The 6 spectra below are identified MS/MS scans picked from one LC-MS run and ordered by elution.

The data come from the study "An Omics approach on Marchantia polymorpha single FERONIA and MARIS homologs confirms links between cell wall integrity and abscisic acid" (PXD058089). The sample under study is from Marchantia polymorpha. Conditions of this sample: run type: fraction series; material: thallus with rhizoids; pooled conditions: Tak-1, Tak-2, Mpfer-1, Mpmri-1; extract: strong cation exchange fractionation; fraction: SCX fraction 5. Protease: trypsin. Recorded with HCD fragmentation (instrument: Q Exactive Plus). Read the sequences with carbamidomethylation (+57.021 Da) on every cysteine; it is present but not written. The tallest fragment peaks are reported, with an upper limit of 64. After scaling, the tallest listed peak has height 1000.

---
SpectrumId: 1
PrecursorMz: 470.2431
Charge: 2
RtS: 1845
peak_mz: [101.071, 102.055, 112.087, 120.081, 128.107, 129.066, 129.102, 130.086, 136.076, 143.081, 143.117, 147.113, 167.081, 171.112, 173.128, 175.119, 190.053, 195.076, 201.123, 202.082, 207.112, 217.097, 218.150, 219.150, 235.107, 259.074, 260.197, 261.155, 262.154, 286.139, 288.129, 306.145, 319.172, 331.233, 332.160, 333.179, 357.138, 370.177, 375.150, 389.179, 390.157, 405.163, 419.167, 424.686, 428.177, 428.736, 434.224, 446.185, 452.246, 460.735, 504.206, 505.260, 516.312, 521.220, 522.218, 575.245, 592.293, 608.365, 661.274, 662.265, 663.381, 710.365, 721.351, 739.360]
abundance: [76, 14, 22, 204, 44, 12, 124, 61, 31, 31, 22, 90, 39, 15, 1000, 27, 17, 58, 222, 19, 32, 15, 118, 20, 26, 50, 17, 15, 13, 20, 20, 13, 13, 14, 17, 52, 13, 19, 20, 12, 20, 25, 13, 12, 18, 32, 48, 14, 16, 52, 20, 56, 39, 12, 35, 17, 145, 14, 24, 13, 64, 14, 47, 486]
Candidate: TVFSATDAK, probability 99%
Peak annotations: a2 = 173.128, y7 = 739.360, b2 = 201.123, Imm-F = 120.081, y6 = 592.293, y1-H2O = 129.102, y2 = 218.150, y1 = 147.113, y1-NH3 = 130.086, y5 = 505.260, y3 = 333.179, y4 = 434.224, y7-H2O = 721.351, int FS-CO = 207.112, int FS = 235.107, int SATD = 375.150, int FS-H2O = 217.097, int FSA = 306.145

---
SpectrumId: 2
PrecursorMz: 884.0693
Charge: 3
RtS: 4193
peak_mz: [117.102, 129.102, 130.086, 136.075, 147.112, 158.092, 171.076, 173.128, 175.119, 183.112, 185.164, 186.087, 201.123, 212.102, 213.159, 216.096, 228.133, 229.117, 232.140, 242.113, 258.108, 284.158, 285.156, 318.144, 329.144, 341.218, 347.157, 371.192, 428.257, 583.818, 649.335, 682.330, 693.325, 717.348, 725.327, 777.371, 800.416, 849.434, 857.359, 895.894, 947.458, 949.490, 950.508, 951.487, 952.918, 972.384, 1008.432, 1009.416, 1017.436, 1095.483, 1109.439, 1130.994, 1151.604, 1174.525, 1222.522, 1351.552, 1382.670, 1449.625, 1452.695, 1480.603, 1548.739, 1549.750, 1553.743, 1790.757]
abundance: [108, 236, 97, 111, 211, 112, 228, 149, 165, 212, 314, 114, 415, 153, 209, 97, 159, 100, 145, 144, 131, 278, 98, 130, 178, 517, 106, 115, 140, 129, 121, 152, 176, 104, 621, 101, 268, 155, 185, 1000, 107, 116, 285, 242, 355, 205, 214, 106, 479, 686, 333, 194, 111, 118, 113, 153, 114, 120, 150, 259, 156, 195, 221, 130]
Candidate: ISTSAGVENPNVEEIHDCCNYLK selected as M+1, probability 99%
Peak annotations: y14++ = 895.894, y18++ = 1095.483, y16++ = 1017.436, b2 = 201.123, y15++ = 952.918, y8 = 1109.439, b3-H2O = 284.158, y11 = 1480.603, y1-H2O = 129.102, y16-H2O++ = 1008.432, b2-H2O = 183.112, y1 = 147.112, y7 = 972.384, y19++ = 1130.994, y6 = 857.359, int AGV = 228.133, y10 = 1351.552, int NP = 212.102, a2 = 173.128, y14 = 1790.757, y20++ = 1174.525, b4-H2O = 371.192, y9 = 1222.522, Imm-Y = 136.075, int STSA = 347.157, int VE = 229.117, y1-NH3 = 130.086, int SAG = 216.096

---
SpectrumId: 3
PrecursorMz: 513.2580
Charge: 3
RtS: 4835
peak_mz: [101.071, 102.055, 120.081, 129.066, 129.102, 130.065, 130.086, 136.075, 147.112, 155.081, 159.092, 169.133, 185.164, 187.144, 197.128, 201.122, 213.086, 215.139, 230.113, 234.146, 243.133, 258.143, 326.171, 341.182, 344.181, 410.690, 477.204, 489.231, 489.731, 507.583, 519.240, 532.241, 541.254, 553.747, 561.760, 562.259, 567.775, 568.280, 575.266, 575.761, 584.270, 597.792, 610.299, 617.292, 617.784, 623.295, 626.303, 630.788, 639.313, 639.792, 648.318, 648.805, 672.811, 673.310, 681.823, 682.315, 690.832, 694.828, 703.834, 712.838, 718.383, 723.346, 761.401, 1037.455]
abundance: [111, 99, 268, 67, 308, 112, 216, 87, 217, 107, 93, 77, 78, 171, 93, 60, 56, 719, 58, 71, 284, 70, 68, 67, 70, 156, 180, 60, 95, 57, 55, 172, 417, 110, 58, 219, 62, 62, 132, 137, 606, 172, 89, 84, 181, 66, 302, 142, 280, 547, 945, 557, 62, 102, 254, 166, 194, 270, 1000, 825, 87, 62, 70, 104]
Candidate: IETLPVEWGVTQK with a calcium ion in place of two protons (+37.947 Da) (unlocalised), probability 90%
Peak annotations: y12-H2O++ = 703.834, y11++ = 648.318, y12++ = 712.838, a2 = 215.139, y9++ = 541.254, y1-H2O = 129.102, b2 = 243.133, y11-H2O++ = 639.313, y1 = 147.112, y1-NH3 = 130.086, int LPVE[Cation:Ca] = 477.204, y10++ = 597.792, y9-H2O++ = 532.241, Imm-Q = 101.071, Imm-E = 102.055, int PV = 197.128, Imm-W = 159.092, y6 = 718.383, int PV-CO = 169.133, b3 = 344.181, y2-NH3 = 258.143, b3-H2O = 326.171, int VT = 201.122, int TQ = 230.113, prec-NH3+++ = 507.583

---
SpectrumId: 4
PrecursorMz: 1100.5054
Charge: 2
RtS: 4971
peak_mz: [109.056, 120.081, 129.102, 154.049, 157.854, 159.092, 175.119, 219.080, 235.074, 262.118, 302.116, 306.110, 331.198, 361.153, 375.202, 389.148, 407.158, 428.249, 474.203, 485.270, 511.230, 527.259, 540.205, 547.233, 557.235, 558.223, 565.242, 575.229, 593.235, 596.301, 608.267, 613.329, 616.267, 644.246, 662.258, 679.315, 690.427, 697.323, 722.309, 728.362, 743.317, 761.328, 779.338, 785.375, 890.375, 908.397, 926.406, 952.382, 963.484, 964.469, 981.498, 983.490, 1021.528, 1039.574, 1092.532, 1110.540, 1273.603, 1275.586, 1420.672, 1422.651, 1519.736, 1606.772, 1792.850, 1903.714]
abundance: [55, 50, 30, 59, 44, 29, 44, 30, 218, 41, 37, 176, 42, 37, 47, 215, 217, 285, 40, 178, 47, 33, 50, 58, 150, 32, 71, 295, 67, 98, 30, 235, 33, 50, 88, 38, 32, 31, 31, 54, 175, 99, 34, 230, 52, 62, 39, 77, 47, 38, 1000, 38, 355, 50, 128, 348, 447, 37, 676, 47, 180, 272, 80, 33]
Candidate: SM[Oxidation]ATWSVFYEPVGDQGPPSK selected as M+1, probability 99%
Peak annotations: y10 = 981.498, y13 = 1420.672, y12 = 1273.603, y11 = 1110.540, b5-H2O = 575.229, y4 = 428.249, y15 = 1606.772, y6 = 613.329, y8 = 785.375, b2 = 235.074, b4 = 407.158, b4-H2O = 389.148, y14 = 1519.736, y5 = 485.270, b3 = 306.110, y11-H2O = 1092.532, b7-H2O = 761.328, y6-NH3 = 596.301, b6-H2O = 662.258, y16 = 1792.850, a5 = 565.242, b5 = 593.235, b8-H2O = 908.397, y7 = 728.362, Imm-F = 120.081, y10-H2O = 963.484, y3 = 331.198, b8 = 926.406, y10-NH3 = 964.469, b7 = 779.338, b6-CH4SO = 616.267, int M[Oxidation]A = 219.080, y1-H2O = 129.102, Imm-W = 159.092

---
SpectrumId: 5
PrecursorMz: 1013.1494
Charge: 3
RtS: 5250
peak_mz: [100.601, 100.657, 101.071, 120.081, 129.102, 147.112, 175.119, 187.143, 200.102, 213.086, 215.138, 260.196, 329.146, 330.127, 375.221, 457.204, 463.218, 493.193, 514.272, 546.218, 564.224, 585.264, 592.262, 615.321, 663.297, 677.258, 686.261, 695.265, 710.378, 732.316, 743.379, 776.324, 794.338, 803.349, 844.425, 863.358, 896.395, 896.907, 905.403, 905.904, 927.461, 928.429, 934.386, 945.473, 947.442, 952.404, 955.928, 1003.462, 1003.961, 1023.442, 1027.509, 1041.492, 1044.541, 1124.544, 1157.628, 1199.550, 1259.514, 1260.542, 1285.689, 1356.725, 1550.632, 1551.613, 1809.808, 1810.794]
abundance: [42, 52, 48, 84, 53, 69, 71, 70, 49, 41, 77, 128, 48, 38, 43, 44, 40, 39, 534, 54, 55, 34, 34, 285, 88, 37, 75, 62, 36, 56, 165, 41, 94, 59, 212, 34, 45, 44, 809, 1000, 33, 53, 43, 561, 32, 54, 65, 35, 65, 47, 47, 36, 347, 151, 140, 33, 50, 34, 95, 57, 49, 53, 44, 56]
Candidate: VSFEEAMSAANSAQQEAQLVTTQTPQNR selected as M+1, probability 95%
Peak annotations: y8 = 945.473, y4 = 514.272, y9 = 1044.541, y5 = 615.321, y7 = 844.425, y6 = 743.379, y10 = 1157.628, y11 = 1285.689, b7 = 794.338, b6 = 663.297, Imm-F = 120.081, y1 = 175.119, y12 = 1356.725, b9 = 952.404, int AQ = 200.102, Imm-Q = 101.071, int QEA = 329.146, y9-NH3 = 1027.509, b10 = 1023.442, int AQQE = 457.204, b7-H2O = 776.324, b4 = 463.218, int SFEE = 493.193, int EEA = 330.127, b8-H2O = 863.358, b5 = 592.262, y8-H2O = 927.461

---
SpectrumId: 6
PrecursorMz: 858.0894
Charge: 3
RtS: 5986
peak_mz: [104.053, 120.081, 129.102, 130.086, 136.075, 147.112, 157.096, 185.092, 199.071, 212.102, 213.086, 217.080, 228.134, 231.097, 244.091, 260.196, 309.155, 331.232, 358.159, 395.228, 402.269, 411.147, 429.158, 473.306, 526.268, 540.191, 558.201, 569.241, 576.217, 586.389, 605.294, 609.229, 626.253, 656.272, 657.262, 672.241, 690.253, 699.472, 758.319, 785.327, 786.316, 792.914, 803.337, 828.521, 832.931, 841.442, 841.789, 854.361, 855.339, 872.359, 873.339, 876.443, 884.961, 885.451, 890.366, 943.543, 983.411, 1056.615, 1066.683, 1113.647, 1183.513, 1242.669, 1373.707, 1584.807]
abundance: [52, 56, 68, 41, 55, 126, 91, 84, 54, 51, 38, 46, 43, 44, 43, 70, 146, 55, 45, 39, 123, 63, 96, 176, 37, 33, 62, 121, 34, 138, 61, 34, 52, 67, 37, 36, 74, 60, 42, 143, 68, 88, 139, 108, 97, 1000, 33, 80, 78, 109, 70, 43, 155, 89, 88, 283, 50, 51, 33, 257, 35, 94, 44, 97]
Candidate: ETDTENISPPNMEGLDELIAAALK selected as M+1, probability 99%
Peak annotations: y16++ = 841.442, y9 = 943.543, y11 = 1113.647, y5 = 473.306, y17++ = 884.961, int PPN = 309.155, b7-H2O = 785.327, b7 = 803.337, y6 = 586.389, y1 = 147.112, y4 = 402.269, b8-H2O = 872.359, y8 = 828.521, y15 = 1584.807, y16-NH3++ = 832.931, b4-H2O = 429.158, int SP-CO = 157.096, b8 = 890.366, y15++ = 792.914, int SP = 185.092, b6 = 690.253, b8-NH3 = 873.339, y2 = 260.196, y1-H2O = 129.102, b7-NH3 = 786.316, b5-H2O = 558.201, y7 = 699.472, y3 = 331.232, int TD-H2O = 199.071, Imm-M = 104.053, int PPNMEG = 626.253, int PN = 212.102, y10 = 1056.615, int TD = 217.080, int LDE = 358.159, b2 = 231.097, int NI = 228.134, int EN = 244.091, y17-NH3++ = 876.443, y1-NH3 = 130.086, int ISPP = 395.228, b2-H2O = 213.086, b6-H2O = 672.241, b5 = 576.217